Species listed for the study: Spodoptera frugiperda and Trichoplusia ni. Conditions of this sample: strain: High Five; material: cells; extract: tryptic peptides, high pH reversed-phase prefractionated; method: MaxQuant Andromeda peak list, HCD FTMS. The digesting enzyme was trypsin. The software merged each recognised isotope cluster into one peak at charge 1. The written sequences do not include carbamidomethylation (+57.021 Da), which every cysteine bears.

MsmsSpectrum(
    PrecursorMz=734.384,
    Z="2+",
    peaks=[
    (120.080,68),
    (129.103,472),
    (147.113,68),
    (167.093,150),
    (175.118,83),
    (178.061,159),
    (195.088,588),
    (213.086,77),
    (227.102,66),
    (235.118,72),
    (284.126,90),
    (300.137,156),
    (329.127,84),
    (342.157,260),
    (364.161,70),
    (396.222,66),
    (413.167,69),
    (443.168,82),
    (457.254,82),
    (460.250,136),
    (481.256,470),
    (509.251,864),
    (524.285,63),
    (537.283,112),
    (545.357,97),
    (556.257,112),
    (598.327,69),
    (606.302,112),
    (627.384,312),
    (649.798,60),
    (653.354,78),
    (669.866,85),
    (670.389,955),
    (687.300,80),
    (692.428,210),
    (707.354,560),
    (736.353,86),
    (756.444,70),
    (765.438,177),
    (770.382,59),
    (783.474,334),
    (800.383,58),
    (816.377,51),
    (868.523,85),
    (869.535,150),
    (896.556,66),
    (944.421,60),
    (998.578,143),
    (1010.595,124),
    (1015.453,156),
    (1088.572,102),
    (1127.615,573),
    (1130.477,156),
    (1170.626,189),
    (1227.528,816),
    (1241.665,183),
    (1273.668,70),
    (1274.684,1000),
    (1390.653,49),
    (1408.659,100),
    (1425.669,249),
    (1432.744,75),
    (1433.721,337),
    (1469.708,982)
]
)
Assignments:
120.080,imm. F
167.093,a(2)
175.118,y(1)
195.088,b(2)
342.157,b(3)
627.384,y(5)
868.523,y(7)
1273.668,y(10)
Assignment: GHFEELQPLLER (90%)
Modified residues: none | Formula: C66H102N18O20 | Matched intensity: 12% | Backbone bonds with an ion: 5 of 11 | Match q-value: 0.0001 | Observed mass: 1466.753 Da